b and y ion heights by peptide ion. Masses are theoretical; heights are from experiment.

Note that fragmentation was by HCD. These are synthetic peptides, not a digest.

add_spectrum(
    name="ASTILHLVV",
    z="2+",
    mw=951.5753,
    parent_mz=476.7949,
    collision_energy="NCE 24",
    mass_to_charge=[118.0863, 159.0764, 217.1547, 260.1241, 312.1792, 347.2365, 368.7213, 373.2082, 397.7604, 418.2554, 467.2976, 486.2922, 580.3817, 623.3511, 693.4658, 736.4352, 794.5134, 835.5036, 881.5455],
    height=[88, 53, 26, 9, 2, 5, 19, 8, 27, 24, 22, 2, 69, 20, 45, 91, 82, 100, 19],
    ion=["y1", "b2", "y2", "b3", "b6++", "y6++", "b7++", "b4", "y7++", "b8++", "y4", "b5", "y5", "b6", "y6", "b7", "y7", "b8", "y8"]
)

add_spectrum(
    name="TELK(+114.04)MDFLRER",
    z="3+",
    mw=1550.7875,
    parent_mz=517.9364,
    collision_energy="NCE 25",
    mass_to_charge=[175.1190, 231.0975, 344.1816, 360.7112, 418.2247, 483.7449, 586.3195, 604.8138, 661.3559, 725.8772, 832.3869],
    height=[1, 25, 2, 10, 2, 14, 2, 30, 100, 12, 2],
    ion=["y1", "b2", "b3", "y5++", "y6++", "y7++", "b4", "y8++", "y9++", "y10++", "b6"]
)

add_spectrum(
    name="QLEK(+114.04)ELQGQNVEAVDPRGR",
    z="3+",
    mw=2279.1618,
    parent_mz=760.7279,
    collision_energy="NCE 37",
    mass_to_charge=[175.1190, 232.1404, 242.1499, 243.1508, 371.1925, 385.7170, 450.2383, 485.2943, 499.7725, 556.7940, 613.3304, 649.3340, 713.3633, 769.9053, 834.4266, 898.4447, 899.4694, 955.4955, 1020.0168],
    height=[5, 6, 9, 90, 6, 4, 3, 100, 2, 2, 3, 15, 10, 10, 10, 2, 5, 3, 3],
    ion=["y1", "y2", "b2", "y4++", "b3", "y7++", "y8++", "y4", "y9++", "y10++", "b4", "y12++", "y13++", "y14++", "y15++", "b15++", "y8", "y16++", "y17++"]
)

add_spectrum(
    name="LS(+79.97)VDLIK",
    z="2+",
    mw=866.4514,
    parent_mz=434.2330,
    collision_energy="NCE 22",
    mass_to_charge=[147.1128, 260.1969, 281.0897, 373.2809, 488.3079, 495.1851, 587.3763, 608.2691, 754.3746],
    height=[55, 20, 27, 20, 29, 13, 67, 12, 100],
    ion=["y1", "y2", "b2", "y3", "y4", "b4", "y5", "b5", "y6"]
)

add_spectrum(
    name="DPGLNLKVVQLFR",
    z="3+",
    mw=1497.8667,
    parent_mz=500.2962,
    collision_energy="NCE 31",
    mass_to_charge=[175.1190, 213.0870, 270.1085, 322.1874, 383.1925, 435.2714, 558.8480, 563.3300, 643.9008, 662.3984, 738.4145, 761.4669, 837.4828],
    height=[18, 17, 29, 21, 20, 42, 19, 100, 9, 75, 11, 43, 14],
    ion=["y1", "b2", "b3", "y2", "b4", "y3", "y9++", "y4", "y11++", "y5", "b7", "y6", "b8"]
)

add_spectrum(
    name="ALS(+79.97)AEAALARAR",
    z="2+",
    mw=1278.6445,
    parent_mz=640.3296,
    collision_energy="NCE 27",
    mass_to_charge=[175.1190, 364.7299, 402.2572, 429.2512, 464.7698, 473.2943, 548.2690, 586.3784, 657.4155, 728.4526],
    height=[24, 44, 8, 14, 100, 11, 28, 11, 11, 21],
    ion=["y1", "y7++", "y3", "y8++", "y9++", "y4", "y10++", "y5", "y6", "y7"]
)

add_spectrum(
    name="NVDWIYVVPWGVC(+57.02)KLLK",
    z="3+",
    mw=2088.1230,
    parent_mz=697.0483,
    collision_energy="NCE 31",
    mass_to_charge=[147.1128, 214.1186, 260.1969, 329.1456, 373.2809, 502.2915, 515.2249, 550.8179, 600.3521, 628.3090, 649.8863, 661.4066, 731.4180, 760.4750, 787.9600, 791.3723, 817.4964, 880.9996, 890.4407, 938.5131, 1003.5757, 1100.6285, 1199.6969, 1298.7654, 1461.8286],
    height=[5, 39, 3, 21, 2, 2, 10, 52, 13, 5, 4, 7, 16, 3, 9, 5, 15, 4, 4, 15, 8, 100, 22, 7, 7],
    ion=["y1", "b2", "y2", "b3", "y3", "y8++", "b4", "y9++", "y10++", "b5", "y11++", "y5", "y12++", "y6", "y13++", "b6", "y7", "y14++", "b7", "y15++", "y8", "y9", "y10", "y11", "y12"]
)

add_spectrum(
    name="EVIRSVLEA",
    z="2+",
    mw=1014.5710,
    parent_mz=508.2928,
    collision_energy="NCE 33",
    mass_to_charge=[219.0975, 229.1183, 332.1816, 498.3035, 585.3355, 674.3832, 684.4039, 787.4672, 797.4880, 926.5306],
    height=[12, 12, 4, 8, 20, 11, 66, 42, 100, 36],
    ion=["y2", "b2", "y3", "b4", "b5", "y6", "b6", "y7", "b7", "b8"]
)

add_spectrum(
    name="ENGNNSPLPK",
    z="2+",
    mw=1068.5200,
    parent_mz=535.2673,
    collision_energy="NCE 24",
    mass_to_charge=[147.1128, 244.0928, 244.1656, 301.1143, 357.2496, 413.7245, 454.3024, 470.7460, 541.3344, 616.2321, 655.3774, 769.4203, 826.4418],
    height=[9, 9, 100, 2, 5, 5, 25, 2, 29, 2, 18, 7, 29],
    ion=["y1", "b2", "y2", "b3", "y3", "y8++", "y4", "y9++", "y5", "b6", "y6", "y7", "y8"]
)

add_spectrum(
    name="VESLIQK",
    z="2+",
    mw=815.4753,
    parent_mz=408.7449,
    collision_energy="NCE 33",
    mass_to_charge=[147.1128, 229.1183, 275.1714, 316.1503, 388.2554, 429.2344, 501.3395, 588.3715, 717.4141],
    height=[27, 51, 78, 9, 56, 2, 15, 100, 60],
    ion=["y1", "b2", "y2", "b3", "y3", "b4", "y4", "y5", "y6"]
)

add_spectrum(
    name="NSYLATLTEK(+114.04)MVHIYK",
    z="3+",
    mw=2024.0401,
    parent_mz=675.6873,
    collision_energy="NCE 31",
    mass_to_charge=[147.1128, 202.0822, 310.1761, 365.1456, 423.2602, 478.2296, 516.7866, 560.3191, 631.8317, 659.3875, 688.3738, 738.8976, 763.3985, 774.4161, 790.4280, 830.9582, 912.4899, 956.0059, 1032.5659, 1161.6085, 1262.6561, 1375.7402],
    height=[14, 32, 27, 34, 8, 5, 4, 24, 22, 10, 24, 43, 5, 100, 13, 69, 35, 11, 14, 10, 18, 6],
    ion=["y1", "b2", "y2", "b3", "y3", "b4", "y7++", "y4", "y9++", "y5", "y10++", "y11++", "b7", "y12++", "y6", "y13++", "y14++", "y15++", "y7", "y8", "y9", "y10"]
)